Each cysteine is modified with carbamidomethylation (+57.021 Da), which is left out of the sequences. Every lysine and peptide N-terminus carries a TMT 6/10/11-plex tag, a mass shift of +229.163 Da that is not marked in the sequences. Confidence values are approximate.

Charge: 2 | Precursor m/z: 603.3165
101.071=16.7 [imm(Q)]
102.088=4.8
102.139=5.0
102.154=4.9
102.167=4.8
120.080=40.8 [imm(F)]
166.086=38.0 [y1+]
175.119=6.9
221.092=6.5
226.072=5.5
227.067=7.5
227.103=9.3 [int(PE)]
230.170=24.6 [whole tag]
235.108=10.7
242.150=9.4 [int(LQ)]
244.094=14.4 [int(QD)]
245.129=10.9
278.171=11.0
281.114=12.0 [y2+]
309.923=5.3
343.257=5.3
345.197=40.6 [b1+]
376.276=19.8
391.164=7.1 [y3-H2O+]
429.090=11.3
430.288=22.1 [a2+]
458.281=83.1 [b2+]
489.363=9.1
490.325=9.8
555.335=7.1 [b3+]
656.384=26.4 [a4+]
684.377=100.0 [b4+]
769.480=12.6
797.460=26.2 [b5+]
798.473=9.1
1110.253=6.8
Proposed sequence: DIPELQDF
Confidence: very strong, 99%
Lower-ranked matches: none close
Modifications: only the fixed ones | Chemical formula: C52[13C]4H85N10[15N]O18 | Theoretical neutral mass: 1204.6179 Da | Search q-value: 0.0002 | Taxon: Rattus norvegicus | Measured neutral mass: 1204.618 Da

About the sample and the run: Species of origin: Rattus norvegicus. Experimental condition: strain: INS-1E; material: cell lysate; medium: Krebs-Ringer bicarbonate HEPES buffer; multiplexed conditions: high glucose 16.7 mM and low glucose 2.5 mM at 5, 30 and 60 min. Proteins were digested with trypsin. Measured on LTQ Orbitrap Elite.